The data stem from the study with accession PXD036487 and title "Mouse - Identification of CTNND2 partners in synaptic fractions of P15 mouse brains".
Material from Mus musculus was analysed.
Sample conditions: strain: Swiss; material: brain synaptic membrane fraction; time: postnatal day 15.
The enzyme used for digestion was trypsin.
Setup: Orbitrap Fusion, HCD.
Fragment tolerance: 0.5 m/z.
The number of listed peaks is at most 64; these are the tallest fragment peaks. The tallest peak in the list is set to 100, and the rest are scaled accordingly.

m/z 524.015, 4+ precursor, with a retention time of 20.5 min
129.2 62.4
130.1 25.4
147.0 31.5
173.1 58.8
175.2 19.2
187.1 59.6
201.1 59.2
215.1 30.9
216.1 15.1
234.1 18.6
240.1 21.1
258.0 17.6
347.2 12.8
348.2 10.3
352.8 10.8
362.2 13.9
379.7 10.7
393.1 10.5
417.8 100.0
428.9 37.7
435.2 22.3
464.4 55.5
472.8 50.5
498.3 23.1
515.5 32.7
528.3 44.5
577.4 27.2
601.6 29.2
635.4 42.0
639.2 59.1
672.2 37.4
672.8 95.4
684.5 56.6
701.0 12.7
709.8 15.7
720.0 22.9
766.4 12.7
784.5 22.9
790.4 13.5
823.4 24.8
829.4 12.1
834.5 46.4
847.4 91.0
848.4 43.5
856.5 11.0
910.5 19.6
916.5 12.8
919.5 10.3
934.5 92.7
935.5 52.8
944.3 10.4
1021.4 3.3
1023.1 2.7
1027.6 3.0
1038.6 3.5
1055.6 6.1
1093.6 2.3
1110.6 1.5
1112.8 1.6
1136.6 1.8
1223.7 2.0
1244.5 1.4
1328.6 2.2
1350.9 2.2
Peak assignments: 129.2 y1-H2O; 147.0 y1; 215.1 a2; 234.1 y2; 352.8 b10^3+; 393.1 b7^2+; 428.9 b8^2+; 435.2 y4; 464.4 b9^2+; 528.3 b10^2+; 601.6 b5; 635.4 y6; 766.4 y7; 823.4 y8; 856.5 b8; 910.5 y9; 1021.4 y10-NH3; 1027.6 a10; 1038.6 y10; 1055.6 b10
Potential peptides: {"KNRSDIAAAQQSGMSLSNSK": "99%"}
Mods: none; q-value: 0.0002; From protein: Septin 8 (Septin8, B1AQZ0); Position in protein: 428-447; Protein's organism: Mus musculus; Precursor neutral mass: 2092.031 Da; Residues the ladder does not order: K1-D5, I6-A7, S15-L16, S17-N18